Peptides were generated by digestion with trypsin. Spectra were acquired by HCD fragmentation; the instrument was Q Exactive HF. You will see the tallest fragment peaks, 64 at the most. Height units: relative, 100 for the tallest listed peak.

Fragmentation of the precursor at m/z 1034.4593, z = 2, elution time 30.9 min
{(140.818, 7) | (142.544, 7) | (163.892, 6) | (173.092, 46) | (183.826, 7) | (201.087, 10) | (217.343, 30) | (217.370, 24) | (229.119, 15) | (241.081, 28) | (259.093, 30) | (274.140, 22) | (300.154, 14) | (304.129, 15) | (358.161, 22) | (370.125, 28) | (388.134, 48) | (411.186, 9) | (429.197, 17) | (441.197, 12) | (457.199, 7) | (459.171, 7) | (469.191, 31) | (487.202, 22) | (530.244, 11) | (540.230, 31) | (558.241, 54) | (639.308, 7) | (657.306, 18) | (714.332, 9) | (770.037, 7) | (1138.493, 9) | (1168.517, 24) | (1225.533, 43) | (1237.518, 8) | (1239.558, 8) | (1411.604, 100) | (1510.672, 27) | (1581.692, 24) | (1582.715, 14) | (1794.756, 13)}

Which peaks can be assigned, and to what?
173.09 y2 +GP
274.14 y3 +T
1168.52 y12
1225.53 y13 +G
1411.60 y15 +GE
1510.67 y16 +V
1581.69 y17 +A
259.09 b2 +EE
388.13 b3 +E
487.20 b4 +V
558.24 b5 +A
657.31 b6 +V
714.33 b7 +G
1794.76 b18
241.08 b2-H2O
370.13 b3-H2O
469.19 b4-H2O
540.23 b5-H2O
639.31 b6-H2O
530.24 a5
201.09 int AE
229.12 int EV
300.15 int EVA
358.16 int EEV
429.20 int EEVA

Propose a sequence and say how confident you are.
EEEVAVGEGPGPRGDDAETGP
ID confidence: 0.99
Lower-ranked matches: -

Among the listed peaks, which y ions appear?
y2, y3, y12, y13, y15, y16 and y17.

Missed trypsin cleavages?
Total missed: 1 (after R13).

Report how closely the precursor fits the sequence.
Error in ppm: +0.6 (calculated m/z 1034.4587).

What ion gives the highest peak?
Ion: y15. m/z: 1411.604. Corresponds to the last 15 residues (GEGPGPRGDDAETGP), charge 1+.